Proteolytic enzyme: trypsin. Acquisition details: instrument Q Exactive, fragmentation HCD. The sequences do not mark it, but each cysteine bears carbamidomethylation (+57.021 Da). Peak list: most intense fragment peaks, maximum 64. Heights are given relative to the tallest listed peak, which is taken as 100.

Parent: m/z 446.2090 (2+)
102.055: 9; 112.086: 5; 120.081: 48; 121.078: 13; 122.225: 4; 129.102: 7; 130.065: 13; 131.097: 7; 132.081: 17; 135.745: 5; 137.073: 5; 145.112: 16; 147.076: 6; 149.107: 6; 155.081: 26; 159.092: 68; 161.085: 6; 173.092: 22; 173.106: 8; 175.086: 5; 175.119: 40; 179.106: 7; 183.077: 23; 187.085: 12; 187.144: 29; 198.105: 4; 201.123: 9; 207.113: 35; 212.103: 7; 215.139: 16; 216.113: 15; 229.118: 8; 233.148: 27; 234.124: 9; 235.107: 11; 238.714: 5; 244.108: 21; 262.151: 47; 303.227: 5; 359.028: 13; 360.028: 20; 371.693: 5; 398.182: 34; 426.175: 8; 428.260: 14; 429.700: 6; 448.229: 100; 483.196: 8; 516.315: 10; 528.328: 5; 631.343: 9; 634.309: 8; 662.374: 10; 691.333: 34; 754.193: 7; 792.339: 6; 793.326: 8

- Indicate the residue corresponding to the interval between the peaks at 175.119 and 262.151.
  Observed 87.032, residue mass 87.032, matched to serine (S).

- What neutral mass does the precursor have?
  (m/z − 1.00728) × 2 = 890.403 Da.

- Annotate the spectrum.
  175.119 is y1 | 262.151 is y2 | 448.229 is y3 | 634.309 is y4 | 691.333 is y5 | 183.077 is b2-H2O | 426.175 is b4-H2O | 102.055 is a1 | 173.092 is a2 | 112.086 is immonium R-NH3 | 159.092 is immonium W

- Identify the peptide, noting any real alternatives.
  EAGWWSR
Posterior probability: 98%
Alternatives: n/a

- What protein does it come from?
  CS domain-containing protein (LOC112290624, A0A2K1JKL0), residues 83 to 89.

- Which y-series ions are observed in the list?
  y1, y2, y3, y4 and y5.

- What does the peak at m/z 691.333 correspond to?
  The peak at m/z 691.333 comes from y5, that is, the last 5 residues (GWWSR), charge 1+.

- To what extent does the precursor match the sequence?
  Taking 446.2090 as the calculated m/z, the error equals -0.1 ppm.